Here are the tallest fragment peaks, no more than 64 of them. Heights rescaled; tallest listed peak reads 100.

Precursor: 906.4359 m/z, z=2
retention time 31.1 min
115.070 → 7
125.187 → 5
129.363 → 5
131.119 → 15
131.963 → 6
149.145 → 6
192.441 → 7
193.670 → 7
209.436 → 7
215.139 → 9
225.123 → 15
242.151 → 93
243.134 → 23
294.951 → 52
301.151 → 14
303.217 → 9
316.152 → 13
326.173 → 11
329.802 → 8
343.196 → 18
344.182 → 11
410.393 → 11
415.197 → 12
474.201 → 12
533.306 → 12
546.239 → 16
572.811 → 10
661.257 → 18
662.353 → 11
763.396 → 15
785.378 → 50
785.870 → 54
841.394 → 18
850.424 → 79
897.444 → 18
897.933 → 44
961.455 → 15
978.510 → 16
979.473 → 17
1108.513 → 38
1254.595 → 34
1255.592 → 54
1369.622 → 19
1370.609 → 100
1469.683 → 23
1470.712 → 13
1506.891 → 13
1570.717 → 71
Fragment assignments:
y2 +RK 303.217
y4 +ET 533.306
y5 +E 662.353
y6 +T 763.396
y7 +S 850.424
y8 +Q[Deamidated] 979.473
y9 +E 1108.513
y10 +F 1255.592
y11 +D 1370.609
y12 +V 1469.683
y13 +T 1570.717
y13^2 785.870
b2 +LQ 242.151
b3 +T 343.196
y8-H2O 961.455
y9-NH3^2 546.239
y14-NH3^2 841.394
b2-NH3 225.123
b3-NH3 326.173
parent-H2O^2 897.444
parent-NH3^2 897.933
internal-TVD 316.152
Best match: LQTVDFEQ[Deamidated]STEETRK [firm]
Modifications: deamidation on Q8
Molecular formula: C76H122N20O31
Theoretical neutral mass: 1810.8585 Da
Precursor error: -0.7 ppm
Intensity explained: 66%
Source protein: Serpin B11 (SERPINB11, Q96P15)
Location: 133-147
Neutral mass: 1810.857 Da
Order not shown by the fragments: L1-Q2, E12-T13, R14-K15

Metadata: The sample material stems from Homo sapiens. Protein cleavage by trypsin. Which fragmentation method? HCD.